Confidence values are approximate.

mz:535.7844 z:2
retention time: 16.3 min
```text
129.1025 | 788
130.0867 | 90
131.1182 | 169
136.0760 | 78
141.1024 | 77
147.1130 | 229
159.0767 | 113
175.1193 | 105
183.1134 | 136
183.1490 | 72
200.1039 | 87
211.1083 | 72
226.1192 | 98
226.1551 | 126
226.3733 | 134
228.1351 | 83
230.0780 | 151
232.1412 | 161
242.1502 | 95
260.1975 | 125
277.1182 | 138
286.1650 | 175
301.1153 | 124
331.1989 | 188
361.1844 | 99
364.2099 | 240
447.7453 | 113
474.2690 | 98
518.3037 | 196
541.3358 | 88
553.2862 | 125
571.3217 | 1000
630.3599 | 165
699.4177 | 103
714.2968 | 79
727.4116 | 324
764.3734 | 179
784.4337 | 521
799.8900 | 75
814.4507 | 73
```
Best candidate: ASQGPPSAISR - 99%
Theoretical neutral mass: 1069.5516 Da
Error: +2.5 ppm
Matched intensity: 22%
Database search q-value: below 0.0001
Protein's organism: Homo sapiens
Precursor neutral mass: 1069.554 Da
Explained peaks:
  159.0767 b2
  175.1193 y1
  364.2099 y7++
  447.7453 y9-H2O++
  630.3599 y6
  727.4116 y7
  784.4337 y8

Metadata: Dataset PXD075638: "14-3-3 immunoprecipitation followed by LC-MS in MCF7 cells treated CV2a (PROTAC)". The sample under study is from Homo sapiens. Sample details: strain: MCF7; material: cells; extract: pan-14-3-3 immunoprecipitation. Proteins were cut into peptides with trypsin. Run on Orbitrap Exploris 480, fragmented with HCD.